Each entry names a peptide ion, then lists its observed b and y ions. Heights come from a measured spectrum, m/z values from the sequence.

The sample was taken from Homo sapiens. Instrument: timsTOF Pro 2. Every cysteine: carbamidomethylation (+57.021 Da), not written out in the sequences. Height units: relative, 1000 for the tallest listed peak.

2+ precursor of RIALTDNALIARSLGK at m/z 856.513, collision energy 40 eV
404.250 = 193 <y4>
631.389 = 246 <y6>
670.388 = 485 <b6>
784.431 = 249 <b7>
855.468 = 177 <b8>
857.557 = 1000 <y8>
928.594 = 137 <y9>
1042.637 = 266 <y10>
1442.833 = 73 <y14>

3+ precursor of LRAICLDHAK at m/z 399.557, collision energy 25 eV
270.192 = 638 <b2>
341.230 = 703 <b3>
355.209 = 600 <y3>
364.218 = 703 <b6++>
372.179 = 692 <y6++>
454.314 = 1000 <b4>
470.236 = 713 <y4>
525.779 = 622 <b9++>
583.320 = 989 <y5>
614.344 = 454 <b5>
727.428 = 741 <b6>
743.350 = 481 <y6>
842.455 = 416 <b7>
856.435 = 254 <y7>

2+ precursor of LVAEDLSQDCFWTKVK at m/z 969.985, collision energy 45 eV
374.276 = 459 <y3>
475.324 = 773 <y4>
528.266 = 541 <b5>
641.350 = 495 <b6>
661.403 = 294 <y5>
728.383 = 505 <b7>
856.441 = 237 <b8>
968.502 = 320 <y7>
971.468 = 1000 <b9>
1083.529 = 794 <y8>
1298.620 = 314 <y10>
1411.704 = 443 <y11>
1526.731 = 263 <y12>
1565.694 = 459 <b13>
1693.789 = 474 <b14>

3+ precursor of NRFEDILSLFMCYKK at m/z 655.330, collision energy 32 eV
365.175 = 342 <y5++>
438.271 = 592 <y3>
438.709 = 912 <y6++>
444.732 = 519 <b7++>
488.248 = 393 <b8++>
495.251 = 206 <y7++>
538.767 = 390 <y8++>
544.790 = 375 <b9++>
547.262 = 316 <b4>
595.309 = 588 <y9++>
598.302 = 334 <y4>
662.289 = 507 <b5>
683.845 = 382 <b11++>
709.365 = 401 <y11++>
729.342 = 77 <y5>
775.373 = 504 <b6>
876.411 = 1000 <y6>
888.457 = 302 <b7>
975.489 = 412 <b8>
989.495 = 427 <y7>
1076.527 = 364 <y8>
1088.573 = 235 <b9>
1189.611 = 140 <y9>
1235.642 = 294 <b10>
1366.682 = 33 <b11>

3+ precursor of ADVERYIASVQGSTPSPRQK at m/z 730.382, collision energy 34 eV
356.709 = 326 <y6++>
407.233 = 292 <y7++>
415.182 = 199 <b4>
450.749 = 351 <y8++>
459.738 = 379 <b8++>
479.259 = 337 <y9++>
503.254 = 239 <b9++>
528.325 = 270 <y4>
543.289 = 317 <y10++>
552.788 = 278 <b10++>
615.357 = 149 <y5>
616.817 = 540 <b11++>
636.339 = 368 <y12++>
645.328 = 466 <b12++>
688.844 = 253 <b13++>
712.410 = 1000 <y6>
728.399 = 270 <y14++>
734.347 = 180 <b6>
813.458 = 259 <y7>
847.431 = 525 <b7>
900.490 = 289 <y8>
918.468 = 270 <b8>
957.511 = 309 <y9>
957.987 = 110 <b18++>
1005.500 = 466 <b9>
1085.570 = 90 <y10>
1104.568 = 129 <b10>
1232.627 = 81 <b11>
1289.648 = 228 <b12>
1376.680 = 183 <b13>

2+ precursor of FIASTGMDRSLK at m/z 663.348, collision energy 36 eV
261.160 = 222 <b2>
332.197 = 151 <b3>
347.229 = 77 <y3>
419.229 = 95 <b4>
503.330 = 131 <y4>
577.298 = 71 <b6>
618.357 = 82 <y5>
708.339 = 75 <b7>
749.397 = 105 <y6>
806.419 = 218 <y7>
823.365 = 58 <b8>
907.467 = 328 <y8>
979.467 = 34 <b9>
994.499 = 297 <y9>
1065.536 = 1000 <y10>
1066.499 = 72 <b10>
1178.620 = 55 <y11>
1179.583 = 161 <b11>

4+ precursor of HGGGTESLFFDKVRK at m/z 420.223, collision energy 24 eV
252.109 = 416 <b3>
303.214 = 471 <y2>
309.131 = 384 <b4>
396.740 = 431 <y6++>
402.282 = 274 <y3>
410.178 = 498 <b5>
470.274 = 486 <y7++>
526.816 = 1000 <y8++>
530.377 = 286 <y4>
539.221 = 341 <b6>
570.332 = 329 <y9++>
626.253 = 255 <b7>
645.404 = 314 <y5>
739.337 = 314 <b8>
792.473 = 231 <y6>
939.541 = 102 <y7>

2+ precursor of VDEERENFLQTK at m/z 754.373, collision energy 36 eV
376.219 = 338 <y3>
489.303 = 1000 <y4>
758.332 = 571 <b6>
872.374 = 842 <b7>
879.457 = 594 <y7>
1019.443 = 594 <b8>
1132.527 = 323 <b9>
1260.585 = 571 <b10>
1361.633 = 639 <b11>

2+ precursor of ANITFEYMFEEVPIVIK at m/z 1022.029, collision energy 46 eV
260.197 = 615 <y2>
299.171 = 664 <b3>
359.265 = 553 <y3>
400.219 = 779 <b4>
472.349 = 466 <y4>
547.287 = 466 <b5>
569.402 = 1000 <y5>
668.471 = 336 <y6>
676.330 = 466 <b6>
797.513 = 289 <y7>
839.393 = 414 <b7>
926.556 = 207 <y8>
970.434 = 260 <b8>
1073.624 = 433 <y9>
1117.502 = 183 <b9>
1204.665 = 793 <y10>
1246.545 = 452 <b10>
1367.728 = 298 <y11>
1375.588 = 404 <b11>
1474.656 = 341 <b12>
1496.771 = 601 <y12>
1643.839 = 159 <y13>
1684.793 = 423 <b14>

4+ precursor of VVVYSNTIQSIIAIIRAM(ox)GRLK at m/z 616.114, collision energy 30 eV
424.250 = 384 <y7++>
461.276 = 214 <b4>
473.319 = 335 <y4>
480.792 = 464 <y8++>
537.334 = 647 <y9++>
572.853 = 652 <y10++>
629.395 = 831 <y11++>
662.351 = 326 <b6>
685.937 = 478 <y12++>
729.453 = 1000 <y13++>
763.398 = 571 <b7>
793.482 = 594 <y14++>
876.483 = 214 <b8>
900.548 = 496 <y16++>
921.546 = 45 <b17++>
957.570 = 232 <y17++>
1001.086 = 317 <y18++>
1004.541 = 210 <b9>
1091.573 = 58 <b10>
1388.778 = 40 <b13>

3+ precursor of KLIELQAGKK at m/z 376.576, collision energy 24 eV
266.166 = 416 <y5++>
332.229 = 281 <y3>
355.270 = 231 <b3>
403.266 = 1000 <y4>
443.771 = 271 <y8++>
484.313 = 627 <b4>
500.314 = 254 <y9++>
531.325 = 327 <y5>
597.397 = 198 <b5>
644.409 = 304 <y6>
725.456 = 218 <b6>
773.452 = 198 <y7>